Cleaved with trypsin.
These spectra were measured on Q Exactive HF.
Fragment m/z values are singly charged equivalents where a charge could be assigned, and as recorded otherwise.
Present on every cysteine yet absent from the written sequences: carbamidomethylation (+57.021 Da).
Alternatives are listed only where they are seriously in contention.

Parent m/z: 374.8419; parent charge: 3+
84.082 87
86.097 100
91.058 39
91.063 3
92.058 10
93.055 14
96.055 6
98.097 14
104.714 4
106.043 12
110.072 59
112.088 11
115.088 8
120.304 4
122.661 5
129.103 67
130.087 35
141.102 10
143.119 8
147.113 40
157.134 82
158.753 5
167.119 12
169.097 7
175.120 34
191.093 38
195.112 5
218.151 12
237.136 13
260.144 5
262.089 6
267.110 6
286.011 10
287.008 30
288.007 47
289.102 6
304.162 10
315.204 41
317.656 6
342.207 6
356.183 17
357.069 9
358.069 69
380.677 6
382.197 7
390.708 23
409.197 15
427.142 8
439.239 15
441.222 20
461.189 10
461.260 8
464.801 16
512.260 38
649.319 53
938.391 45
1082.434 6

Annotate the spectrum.
y1 +R at 175.120 | y2 +E at 304.162 | y3 +H at 441.222 | y4 +A at 512.260 | y5 +H at 649.319 | y7 +CE at 938.391 | y6-H2O++ at 380.677 | y7-NH3++ at 461.189 | b2-H2O at 167.119 | a2 at 157.134 | int(CEH) at 427.142 | imm(L/I) at 86.097 | imm(H) at 110.072 | imm(R-NH3) at 112.088

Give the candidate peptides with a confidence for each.
AICEHAHER (confidence 0.99)

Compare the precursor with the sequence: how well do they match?
Theoretical m/z 374.8418; mass error +0.2 ppm.